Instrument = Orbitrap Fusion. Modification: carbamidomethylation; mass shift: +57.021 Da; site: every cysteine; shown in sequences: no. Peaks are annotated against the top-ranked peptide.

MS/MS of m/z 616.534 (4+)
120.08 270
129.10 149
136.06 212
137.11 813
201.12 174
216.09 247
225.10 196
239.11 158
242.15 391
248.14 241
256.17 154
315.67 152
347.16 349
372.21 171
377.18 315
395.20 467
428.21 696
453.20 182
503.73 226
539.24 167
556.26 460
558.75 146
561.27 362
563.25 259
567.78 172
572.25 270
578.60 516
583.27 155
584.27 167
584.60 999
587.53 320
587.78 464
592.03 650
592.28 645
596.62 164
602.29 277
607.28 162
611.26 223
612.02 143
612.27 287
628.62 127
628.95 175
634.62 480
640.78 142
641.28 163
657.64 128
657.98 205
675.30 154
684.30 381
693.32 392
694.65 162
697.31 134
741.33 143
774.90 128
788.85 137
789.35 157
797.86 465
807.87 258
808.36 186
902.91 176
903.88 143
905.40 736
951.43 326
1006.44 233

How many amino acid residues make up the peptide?
Length: 21 residues.

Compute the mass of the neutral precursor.
The calculation (m/z − 1.00728) × 4 returns 2462.107 Da.

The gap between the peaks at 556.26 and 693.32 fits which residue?
The spacing comes out at 137.06. That corresponds to histidine (H), residue mass 137.06.

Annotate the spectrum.
242.15 [y2], 428.21 [y4], 556.26 [y5], 693.32 [y6], 347.16 [y6 2+], 905.40 [y8], 453.20 [y8 2+], 1006.44 [y9], 503.73 [y9 2+], 572.25 [y10 2+], 640.78 [y11 2+], 684.30 [y12 2+], 797.86 [y14 2+], 602.29 [y16 3+], 395.20 [b3], 539.24 [y5-NH3], 563.25 [y10-H2O 2+], 788.85 [y14-H2O 2+], 789.35 [y14-NH3 2+], 248.14 [b2-H2O], 377.18 [b3-H2O], 561.27 [b5-H3PO4], 592.03 [p-H3PO4 4+], 612.02 [p-H2O 4+], 612.27 [p-NH3 4+], 201.12 [int. LS], 225.10 [int. SH], 239.11 [int. HT], 592.28 [p-H3PO4 4+ M+1], 641.28 [y11 2+ M+1]

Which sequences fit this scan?
  K(+8)EEPS(ph)PLNLSHHTPDHQGEGR(+10) 99%